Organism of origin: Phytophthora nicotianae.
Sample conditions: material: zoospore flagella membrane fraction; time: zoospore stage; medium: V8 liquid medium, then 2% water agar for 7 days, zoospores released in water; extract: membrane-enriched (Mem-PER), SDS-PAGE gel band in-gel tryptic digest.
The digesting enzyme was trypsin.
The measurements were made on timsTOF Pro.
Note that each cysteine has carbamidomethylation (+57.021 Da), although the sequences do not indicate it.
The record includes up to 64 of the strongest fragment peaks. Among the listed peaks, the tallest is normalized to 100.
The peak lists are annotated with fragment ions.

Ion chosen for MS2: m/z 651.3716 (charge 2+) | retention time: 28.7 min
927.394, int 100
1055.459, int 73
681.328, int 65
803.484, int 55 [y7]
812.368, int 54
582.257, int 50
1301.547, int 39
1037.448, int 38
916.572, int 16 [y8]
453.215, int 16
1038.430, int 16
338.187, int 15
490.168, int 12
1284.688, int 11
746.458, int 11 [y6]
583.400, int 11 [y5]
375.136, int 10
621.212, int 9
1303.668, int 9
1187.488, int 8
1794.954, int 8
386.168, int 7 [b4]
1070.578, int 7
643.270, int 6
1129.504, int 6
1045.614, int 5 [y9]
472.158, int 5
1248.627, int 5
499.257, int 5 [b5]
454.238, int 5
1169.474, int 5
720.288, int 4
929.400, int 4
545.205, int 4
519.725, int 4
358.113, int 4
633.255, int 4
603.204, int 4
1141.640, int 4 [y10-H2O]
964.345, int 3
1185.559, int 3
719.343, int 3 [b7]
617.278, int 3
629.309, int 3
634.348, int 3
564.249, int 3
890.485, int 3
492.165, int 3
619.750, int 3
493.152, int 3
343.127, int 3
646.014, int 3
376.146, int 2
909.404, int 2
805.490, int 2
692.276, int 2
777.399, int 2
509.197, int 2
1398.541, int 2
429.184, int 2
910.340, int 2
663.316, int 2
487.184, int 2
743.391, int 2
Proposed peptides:
* AANEIGYPVLVR [90%]
Modifications: none; Molecular formula: C59H96N16O17; Monoisotopic mass: 1300.7139 Da; Mass error: +11.3 ppm; Share of listed intensity explained: 15%; Observed mass: 1300.729 Da; Stretches of unproven order: A1-N3, P8-R12